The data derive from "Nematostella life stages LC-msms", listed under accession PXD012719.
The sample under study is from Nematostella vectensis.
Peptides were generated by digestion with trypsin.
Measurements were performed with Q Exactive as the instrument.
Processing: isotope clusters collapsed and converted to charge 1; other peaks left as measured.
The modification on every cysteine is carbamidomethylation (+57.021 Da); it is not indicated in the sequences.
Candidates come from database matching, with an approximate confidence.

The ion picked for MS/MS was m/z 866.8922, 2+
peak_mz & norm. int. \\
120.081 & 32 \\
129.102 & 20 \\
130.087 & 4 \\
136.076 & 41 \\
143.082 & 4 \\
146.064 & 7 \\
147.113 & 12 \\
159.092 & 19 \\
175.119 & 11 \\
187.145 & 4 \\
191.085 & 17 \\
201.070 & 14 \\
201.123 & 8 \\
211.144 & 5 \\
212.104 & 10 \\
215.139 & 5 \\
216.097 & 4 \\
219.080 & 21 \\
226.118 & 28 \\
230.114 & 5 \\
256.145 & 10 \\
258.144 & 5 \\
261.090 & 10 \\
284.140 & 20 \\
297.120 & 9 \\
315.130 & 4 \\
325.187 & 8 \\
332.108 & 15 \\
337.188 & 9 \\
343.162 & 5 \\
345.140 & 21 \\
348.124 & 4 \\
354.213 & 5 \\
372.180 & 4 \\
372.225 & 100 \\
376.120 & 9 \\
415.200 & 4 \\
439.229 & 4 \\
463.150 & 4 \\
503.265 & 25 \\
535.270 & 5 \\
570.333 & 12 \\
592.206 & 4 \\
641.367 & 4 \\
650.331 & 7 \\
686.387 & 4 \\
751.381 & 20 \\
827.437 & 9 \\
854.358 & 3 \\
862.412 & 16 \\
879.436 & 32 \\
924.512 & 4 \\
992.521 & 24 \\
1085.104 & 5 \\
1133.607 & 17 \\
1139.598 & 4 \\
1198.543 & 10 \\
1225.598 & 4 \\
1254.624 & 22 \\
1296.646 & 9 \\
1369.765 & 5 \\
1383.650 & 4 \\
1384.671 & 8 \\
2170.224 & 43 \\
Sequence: MSMEDFIQTFMPQK (confident, 99%)
Mods: none
Monoisotopic mass: 1731.7670 Da
Precursor mass error: +1.6 ppm
Protein match: VPS37 C-terminal domain-containing protein (NEMVEDRAFT_v1g233669, A7SWG3)
Residues: 148-161
Organism: Nematostella vectensis
Neutral mass: 1731.770 Da
Stretches of unproven order: M1-S2, P12-Q13
Labelled peaks:
147.113	y1 +K
372.225	y3 +PQ
503.265	y4 +M
650.331	y5 +F
751.381	y6 +T
879.436	y7 +Q
992.521	y8 +I
1139.598	y9 +F
1254.624	y10 +D
1383.650	y11 +E
219.080	b2 +MS
854.358	b7
129.102	y1-H2O
130.087	y1-NH3
258.144	y2-NH3
354.213	y3-H2O
862.412	y7-NH3
201.070	b2-H2O
332.108	b3-H2O
191.085	a2
212.104	int. QT-H2O
226.118	int. PQ
230.114	int. QT
261.090	int. ME
348.124	int. SME
376.120	int. MED
463.150	int. SMED
120.081	F immonium